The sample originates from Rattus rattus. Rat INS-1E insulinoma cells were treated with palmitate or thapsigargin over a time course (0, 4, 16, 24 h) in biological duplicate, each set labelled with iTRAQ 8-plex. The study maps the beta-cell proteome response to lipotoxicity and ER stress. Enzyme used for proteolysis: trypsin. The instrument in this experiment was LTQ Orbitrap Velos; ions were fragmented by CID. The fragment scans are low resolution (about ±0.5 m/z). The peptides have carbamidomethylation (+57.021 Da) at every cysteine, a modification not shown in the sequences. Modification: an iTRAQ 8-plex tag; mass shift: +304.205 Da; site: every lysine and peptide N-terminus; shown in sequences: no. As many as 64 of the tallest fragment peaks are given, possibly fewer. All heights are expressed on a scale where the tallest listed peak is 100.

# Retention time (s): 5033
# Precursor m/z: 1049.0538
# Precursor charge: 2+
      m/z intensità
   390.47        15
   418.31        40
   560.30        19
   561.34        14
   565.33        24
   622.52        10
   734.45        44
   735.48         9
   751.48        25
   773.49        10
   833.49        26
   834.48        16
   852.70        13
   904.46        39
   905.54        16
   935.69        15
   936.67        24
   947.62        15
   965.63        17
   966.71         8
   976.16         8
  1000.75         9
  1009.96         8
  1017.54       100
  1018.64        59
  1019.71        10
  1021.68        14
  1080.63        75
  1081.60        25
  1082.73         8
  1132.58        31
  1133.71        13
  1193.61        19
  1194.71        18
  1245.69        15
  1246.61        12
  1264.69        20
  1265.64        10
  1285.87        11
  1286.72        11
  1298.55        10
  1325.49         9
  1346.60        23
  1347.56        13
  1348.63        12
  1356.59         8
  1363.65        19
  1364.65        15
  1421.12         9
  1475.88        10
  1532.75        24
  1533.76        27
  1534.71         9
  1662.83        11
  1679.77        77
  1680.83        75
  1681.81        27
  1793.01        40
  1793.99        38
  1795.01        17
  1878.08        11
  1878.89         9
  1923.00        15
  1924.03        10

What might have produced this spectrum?
IFGETIDIAVGNCLDR
Confidence: 99%

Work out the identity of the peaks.
ion	m/z
b1	418.31
b2	565.33
b3	622.52
y6	734.45
y6 13C	735.48
b4	751.48
y7	833.49
y8	904.46
y8 13C	905.54
b6-H2O	947.62
b6	965.63
b6 13C	966.71
y9	1017.54
y9 13C	1018.64
b7	1080.63
b7 13C	1081.60
y10	1132.58
y10 13C	1133.71
b8	1193.61
y11	1245.69
y11 13C	1246.61
b9	1264.69
b9 13C	1265.64
y12	1346.60
y12 13C	1347.56
b10	1363.65
b10 13C	1364.65
y13	1475.88
y14	1532.75
y14 13C	1533.76
y15-NH3	1662.83
y15	1679.77
y15 13C	1680.83
b15	1923.00
b15 13C	1924.03